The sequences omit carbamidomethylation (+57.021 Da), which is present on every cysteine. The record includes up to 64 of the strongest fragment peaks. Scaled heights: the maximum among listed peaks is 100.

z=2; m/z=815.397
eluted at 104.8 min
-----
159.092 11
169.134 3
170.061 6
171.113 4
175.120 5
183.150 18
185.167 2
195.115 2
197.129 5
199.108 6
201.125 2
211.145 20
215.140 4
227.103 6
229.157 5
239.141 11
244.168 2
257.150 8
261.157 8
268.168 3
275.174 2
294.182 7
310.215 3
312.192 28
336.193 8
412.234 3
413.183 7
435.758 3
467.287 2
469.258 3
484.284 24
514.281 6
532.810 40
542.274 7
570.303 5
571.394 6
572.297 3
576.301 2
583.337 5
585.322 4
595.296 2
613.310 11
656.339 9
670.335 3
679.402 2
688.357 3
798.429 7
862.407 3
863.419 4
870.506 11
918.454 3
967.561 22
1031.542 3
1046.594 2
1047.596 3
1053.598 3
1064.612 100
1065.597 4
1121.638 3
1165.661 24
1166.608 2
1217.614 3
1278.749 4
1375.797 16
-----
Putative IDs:
  WPEWLENVDSIKN (possible)
Ions assigned: imm. W = 159.09 | y2 = 261.16 | b3 = 413.18 | y8 = 918.45 | y9 = 1031.54 | y10 = 1217.61 | y5 = 576.30

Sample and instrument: The sample comes from Bombyx mori. Developmental time course of the silkworm Bombyx mori covering egg, larval, pupal and adult stages, profiled by paired proteomics and 3' RNA-seq from the same whole-animal samples. Five pooled replicates per timepoint were measured by label-free single-shot proteomics to characterise stage-specific protein dynamics and compare them with transcripts and with Drosophila melanogaster. Conditions of this sample: material: whole animal; time: pupa, day 3 post-pupation; stage: pupa. Protein cleavage by trypsin. These are HCD spectra acquired on Orbitrap Exploris 480.